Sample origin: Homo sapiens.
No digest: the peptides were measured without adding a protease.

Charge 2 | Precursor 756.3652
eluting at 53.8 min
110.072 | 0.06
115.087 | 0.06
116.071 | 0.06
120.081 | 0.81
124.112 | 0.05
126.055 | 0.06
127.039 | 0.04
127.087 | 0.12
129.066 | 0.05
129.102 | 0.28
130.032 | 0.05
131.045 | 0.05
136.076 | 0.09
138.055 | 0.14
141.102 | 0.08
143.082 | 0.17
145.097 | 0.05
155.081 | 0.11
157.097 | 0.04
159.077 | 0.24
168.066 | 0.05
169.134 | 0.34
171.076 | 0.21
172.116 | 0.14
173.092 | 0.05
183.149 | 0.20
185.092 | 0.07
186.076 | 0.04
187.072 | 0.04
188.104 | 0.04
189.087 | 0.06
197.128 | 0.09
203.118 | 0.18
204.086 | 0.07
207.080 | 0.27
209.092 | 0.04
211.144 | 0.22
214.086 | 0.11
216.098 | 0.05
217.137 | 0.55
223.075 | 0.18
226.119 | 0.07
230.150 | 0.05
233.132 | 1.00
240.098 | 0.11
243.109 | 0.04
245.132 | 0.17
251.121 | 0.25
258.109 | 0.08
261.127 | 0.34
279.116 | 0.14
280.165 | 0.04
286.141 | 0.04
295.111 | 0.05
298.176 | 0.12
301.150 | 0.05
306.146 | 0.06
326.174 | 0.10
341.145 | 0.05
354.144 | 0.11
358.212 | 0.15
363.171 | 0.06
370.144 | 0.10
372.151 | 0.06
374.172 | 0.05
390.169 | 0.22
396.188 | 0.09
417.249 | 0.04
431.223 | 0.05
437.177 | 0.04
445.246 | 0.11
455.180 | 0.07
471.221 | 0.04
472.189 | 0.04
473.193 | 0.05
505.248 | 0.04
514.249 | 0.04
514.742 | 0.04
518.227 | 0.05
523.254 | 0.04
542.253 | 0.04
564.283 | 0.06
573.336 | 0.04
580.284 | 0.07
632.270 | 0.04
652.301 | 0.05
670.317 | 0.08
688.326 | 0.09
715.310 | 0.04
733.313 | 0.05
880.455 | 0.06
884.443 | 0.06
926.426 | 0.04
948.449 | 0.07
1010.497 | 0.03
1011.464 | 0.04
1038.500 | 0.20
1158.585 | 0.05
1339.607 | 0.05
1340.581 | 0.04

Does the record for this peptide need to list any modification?
Yes, namely oxidation on M1.

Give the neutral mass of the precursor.
Neutral mass: 1510.716 Da; formula: (m/z − 1.00728) × 2.

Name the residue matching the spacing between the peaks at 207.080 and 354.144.
Spacing 147.064 -> phenylalanine (F), residue mass 147.068.

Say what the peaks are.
{"233.13": "a2", "120.08": "imm(F)", "261.13": "b2", "207.08": "y2", "390.17": "b3", "358.21": "PLF internal", "298.18": "SPL internal", "445.25": "SPLF internal", "354.14": "y3", "326.17": "b3-CH4SO", "197.13": "b2-CH4SO", "948.45": "b8", "880.46": "y8", "564.28": "y5", "884.44": "b8-CH4SO", "372.15": "b3-H2O", "518.23": "b4", "1158.59": "b10", "733.31": "b6", "431.22": "NTKS internal", "523.25": "b9++", "514.25": "b9-H2O++", "280.17": "SPL-H2O internal", "632.27": "b5", "514.74": "b9-NH3++", "715.31": "b6-H2O"}

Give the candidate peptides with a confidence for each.
M[Oxidation]IEQNTKSPLFMG (prob. 99%)

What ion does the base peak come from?
The peak at m/z 233.132 is a2: the first 2 residues (MI), charge 1+, minus CO.

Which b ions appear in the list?
b2, b3, b4, b5, b6, b8, b9 and b10.

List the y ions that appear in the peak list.
y2, y3, y5 and y8.